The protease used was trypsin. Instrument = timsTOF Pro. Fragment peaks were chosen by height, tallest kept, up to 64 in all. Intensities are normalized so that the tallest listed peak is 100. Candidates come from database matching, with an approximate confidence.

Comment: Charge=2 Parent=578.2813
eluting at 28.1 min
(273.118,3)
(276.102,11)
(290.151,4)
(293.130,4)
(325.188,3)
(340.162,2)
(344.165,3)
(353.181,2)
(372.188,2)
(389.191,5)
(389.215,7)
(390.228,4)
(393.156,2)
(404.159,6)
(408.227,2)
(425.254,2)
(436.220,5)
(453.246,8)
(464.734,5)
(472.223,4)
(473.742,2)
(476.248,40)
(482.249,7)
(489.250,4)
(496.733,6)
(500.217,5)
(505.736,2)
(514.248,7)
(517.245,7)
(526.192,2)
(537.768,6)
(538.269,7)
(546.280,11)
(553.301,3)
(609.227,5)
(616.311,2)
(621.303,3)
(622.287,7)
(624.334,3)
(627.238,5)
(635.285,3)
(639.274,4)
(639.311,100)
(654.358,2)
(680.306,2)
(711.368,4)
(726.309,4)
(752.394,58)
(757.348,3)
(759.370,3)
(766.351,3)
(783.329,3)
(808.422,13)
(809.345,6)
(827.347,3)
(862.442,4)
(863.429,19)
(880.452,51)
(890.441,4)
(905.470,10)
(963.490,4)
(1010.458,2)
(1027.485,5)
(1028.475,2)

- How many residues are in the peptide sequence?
  Its length is 10 residues.

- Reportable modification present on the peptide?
  Yes, record oxidation on M3.

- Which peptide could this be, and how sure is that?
  GAM[Oxidation]QLYSVDR, probability 99%

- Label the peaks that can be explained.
  y2-NH3: 273.118
b3: 276.102
b4-CH4SO: 340.162
y3-NH3: 372.188
y3: 389.215
b4: 404.159
b5-CH4SO: 453.246
y4: 476.248
y8-CH4SO²⁺: 482.249
a5: 489.250
b5-NH3: 500.217
y8-NH3²⁺: 505.736
y8²⁺: 514.248
b5: 517.245
p-CH4SO²⁺: 546.280
b6-CH4SO: 616.311
y5-H2O: 621.303
y5-NH3: 622.287
y5: 639.311
b6: 680.306
y6: 752.394
y7-H2O: 862.442
y7-NH3: 863.429
y7: 880.452
y8-CH4SO: 963.490
y8-NH3: 1010.458
y8: 1027.485

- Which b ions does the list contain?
  b3, b4, b5 and b6.

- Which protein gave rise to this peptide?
  Clathrin heavy chain 2 (CLTCL1, P53675), residues 179 to 188; it is shared, with other genes numbering 1.

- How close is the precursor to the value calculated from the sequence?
  The computed m/z is 578.2768; the error is therefore +7.8 ppm.

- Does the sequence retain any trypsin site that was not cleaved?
  None present.